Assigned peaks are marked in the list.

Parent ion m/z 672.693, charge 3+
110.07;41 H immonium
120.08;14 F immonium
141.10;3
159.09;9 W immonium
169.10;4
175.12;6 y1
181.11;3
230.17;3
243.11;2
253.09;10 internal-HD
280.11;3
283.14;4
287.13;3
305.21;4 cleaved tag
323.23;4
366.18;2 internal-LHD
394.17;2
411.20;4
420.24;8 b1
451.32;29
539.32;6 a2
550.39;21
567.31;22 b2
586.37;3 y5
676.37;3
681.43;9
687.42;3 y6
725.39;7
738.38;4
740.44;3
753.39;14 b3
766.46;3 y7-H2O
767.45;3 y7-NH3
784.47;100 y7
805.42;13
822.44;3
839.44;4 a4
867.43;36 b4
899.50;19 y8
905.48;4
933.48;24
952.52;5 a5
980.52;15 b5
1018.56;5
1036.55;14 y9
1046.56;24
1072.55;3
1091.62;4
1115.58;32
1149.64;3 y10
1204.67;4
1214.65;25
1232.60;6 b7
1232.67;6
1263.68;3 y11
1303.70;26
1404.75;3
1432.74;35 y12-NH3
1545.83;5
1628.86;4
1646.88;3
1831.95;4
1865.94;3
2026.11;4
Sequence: [TMTpro]-DFWNLHDPTALNIR
Probability: 0.99
PTMs: a TMTpro tag on the N-terminus
Molecular formula: C86[13C]7H139N23[15N]2O25
Calculated monoisotopic mass: 2015.0549 Da
Matched intensity: 55%
Cleavages seen: 10 of 13
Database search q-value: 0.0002
From protein: Caskin-2 (Caskin2, A6HKQ8)
Protein positions: 291-304

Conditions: Sample source (organism): Rattus norvegicus. Sample details: material: hippocampus; time: aged (70 weeks old at start); tmt mix: ethanol gavage and water gavage rats; fraction: 7. Proteins were cut into peptides with trypsin. Measured on Q Exactive HF.